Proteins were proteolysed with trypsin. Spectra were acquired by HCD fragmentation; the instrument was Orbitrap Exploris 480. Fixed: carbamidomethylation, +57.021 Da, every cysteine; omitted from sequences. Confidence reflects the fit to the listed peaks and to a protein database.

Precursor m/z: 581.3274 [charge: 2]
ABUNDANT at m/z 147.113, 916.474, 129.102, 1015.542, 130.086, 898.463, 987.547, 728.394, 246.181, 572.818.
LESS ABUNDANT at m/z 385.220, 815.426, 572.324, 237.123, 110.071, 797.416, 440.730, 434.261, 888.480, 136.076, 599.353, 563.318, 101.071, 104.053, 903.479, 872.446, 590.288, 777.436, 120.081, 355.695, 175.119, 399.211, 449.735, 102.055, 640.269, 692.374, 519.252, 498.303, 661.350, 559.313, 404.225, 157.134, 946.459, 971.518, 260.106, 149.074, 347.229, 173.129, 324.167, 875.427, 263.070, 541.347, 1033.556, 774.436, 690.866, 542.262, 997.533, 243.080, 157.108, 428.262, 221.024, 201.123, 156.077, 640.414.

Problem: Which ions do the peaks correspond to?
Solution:
147.113,y1 +K
246.181,y2 +V
347.229,y3 +T
434.261,y4 +S
777.436,y7 +ITE
385.220,b3 +RLD
498.303,b4 +I
599.353,b5 +T
728.394,b6 +E
815.426,b7 +S
916.474,b8 +T
1015.542,b9 +V
129.102,y1-H2O
130.086,y1-NH3
324.167,y6-NH3++
355.695,b6-H2O++
797.416,b7-H2O
399.211,b7-H2O++
898.463,b8-H2O
449.735,b8-H2O++
997.533,b9-H2O
888.480,a8
987.547,a9
572.324,precursor-H2O++
572.818,precursor-NH3++
173.129,int TV-CO
201.123,int TV
102.055,imm. E

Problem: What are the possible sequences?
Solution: RLDITESTVK (99%)

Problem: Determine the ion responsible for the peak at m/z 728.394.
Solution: mz=728.394; ion=b6; description=the first 6 residues (RLDITE), charge 1+

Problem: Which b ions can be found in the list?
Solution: b3, b4, b5, b6, b7, b8 and b9.